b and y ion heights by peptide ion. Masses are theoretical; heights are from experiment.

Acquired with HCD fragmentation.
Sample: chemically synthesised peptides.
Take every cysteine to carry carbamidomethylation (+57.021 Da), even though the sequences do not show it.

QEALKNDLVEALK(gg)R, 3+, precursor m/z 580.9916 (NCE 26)
175.119=0.07 = y1+
258.108=0.07 = b2+
265.674=0.02 = y3++
301.193=0.03 = y4++
329.146=0.02 = b3+
365.714=0.08 = y5++
400.201=0.04 = b7++
415.248=0.12 = y6++
417.257=0.13 = y2+
442.230=0.05 = b4+
456.743=0.11 = b8++
471.790=0.02 = y7++
506.277=0.07 = b9++
530.341=0.23 = y3+
570.325=0.07 = b5+
570.798=0.07 = b10++
601.378=0.44 = y4+
606.317=0.04 = b11++
650.373=0.06 = y10++
706.915=0.07 = y11++
730.421=1.00 = y5+
742.433=0.19 = y12++
783.928=0.01 = b13++
799.394=0.03 = b7+
806.954=0.06 = y13++
829.489=0.28 = y6+
912.479=0.15 = b8+
942.573=0.03 = y7+
1011.547=0.05 = b9+
1171.643=0.02 = y9+

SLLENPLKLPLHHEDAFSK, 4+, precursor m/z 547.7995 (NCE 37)
147.113=0.60 = y1+
201.123=0.70 = b2+
234.145=0.54 = y2+
381.213=0.15 = y3+
417.193=0.46 = y7++
452.250=0.34 = y4+
485.723=0.41 = y8++
542.265=0.10 = y9++
544.635=0.47 = y14+++
567.277=0.24 = y5+
582.649=0.23 = y15+++
590.791=0.65 = y10++
625.664=0.16 = y16+++
647.333=0.44 = y11++
663.358=0.15 = y17+++
696.320=0.38 = y6+
711.380=0.52 = y12++
767.922=0.22 = y13++
816.449=0.52 = y14++
833.379=0.72 = y7+
873.470=0.15 = y15++
970.438=0.27 = y8+
1083.522=0.10 = y9+
1180.575=1.00 = y10+
1293.659=0.15 = y11+

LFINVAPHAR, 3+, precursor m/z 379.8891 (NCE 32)
175.119=0.18 = y1+
192.111=0.07 = y3++
240.638=0.24 = y4++
246.156=0.10 = y2+
261.160=0.29 = b2+
276.156=0.07 = y5++
325.690=0.02 = y6++
374.244=0.02 = b3+
382.712=0.02 = y7++
383.215=0.13 = y3+
480.268=1.00 = y4+
482.274=0.03 = b9++
488.287=0.02 = b4+
551.305=0.61 = y5+
650.373=0.29 = y6+
764.416=0.43 = y7+
877.500=0.01 = y8+

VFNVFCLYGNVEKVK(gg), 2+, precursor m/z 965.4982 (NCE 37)
247.144=0.50 = b2+
361.187=1.00 = b3+
460.255=0.16 = b4+
488.319=0.36 = y3+
617.362=0.24 = y4+
716.430=0.12 = y5+
830.473=0.10 = y6+
887.495=0.37 = y7+
1050.558=0.35 = y8+
1163.642=0.15 = y9+
1323.673=0.28 = y10+
1470.741=0.24 = y11+

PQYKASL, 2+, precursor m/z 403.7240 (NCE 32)
132.102=0.51 = y1+
219.134=0.51 = y2+
226.119=1.00 = b2+
290.171=0.04 = y3+
294.661=0.09 = b5++
338.177=0.16 = b6++
389.182=0.31 = b3+
418.266=0.58 = y4+
517.277=0.13 = b4+
581.329=0.57 = y5+
588.314=0.15 = b5+
675.346=0.12 = b6+
709.388=0.28 = y6+

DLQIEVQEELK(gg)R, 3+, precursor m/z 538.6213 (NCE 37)
175.119=0.52 = y1+
229.118=0.41 = b2+
357.177=0.37 = b3+
417.257=0.38 = y2+
470.261=0.10 = b4+
530.341=0.42 = y3+
599.304=0.09 = b5+
659.383=0.62 = y4+
788.426=1.00 = y5+
916.485=0.69 = y6+
1015.553=0.41 = y7+
1144.596=0.37 = y8+

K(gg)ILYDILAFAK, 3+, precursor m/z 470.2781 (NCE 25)
147.113=0.07 = y1+
218.150=0.12 = y2+
218.631=0.01 = y4++
275.173=0.13 = y5++
331.715=0.04 = y6++
356.229=0.15 = b2+
365.218=0.23 = y3+
374.205=0.06 = b5++
430.747=0.01 = b6++
436.255=0.82 = y4+
469.313=0.28 = b3+
470.761=0.04 = y8++
487.289=0.02 = b7++
549.340=1.00 = y5+
632.377=0.09 = b4+
662.424=0.17 = y6+
747.404=0.84 = b5+
777.451=0.22 = y7+
860.488=0.52 = b6+
940.514=0.11 = y8+
973.572=0.02 = b7+

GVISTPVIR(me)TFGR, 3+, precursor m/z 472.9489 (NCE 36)
157.097=0.12 = b2+
175.119=0.10 = y1+
270.181=0.02 = b3+
379.209=0.03 = y3+
382.232=0.04 = y6++
431.767=0.05 = y7++
480.293=0.41 = y8++
530.817=0.21 = y9++
574.333=1.00 = y10++
621.864=0.04 = b12++
630.875=0.56 = y11++
959.578=0.02 = y8+

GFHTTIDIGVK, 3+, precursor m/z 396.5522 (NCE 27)
147.113=0.36 = y1+
208.647=0.05 = y4++
246.181=0.11 = y2+
266.160=0.02 = y5++
272.629=0.02 = b5++
303.203=0.82 = y3+
322.703=0.01 = y6++
342.156=0.17 = b3+
386.685=0.04 = b7++
416.287=0.51 = y4+
443.204=0.13 = b4+
492.280=0.02 = y9++
531.314=1.00 = y5+
544.251=0.27 = b5+
644.398=0.07 = y6+
657.336=0.04 = b6+
772.362=0.25 = b7+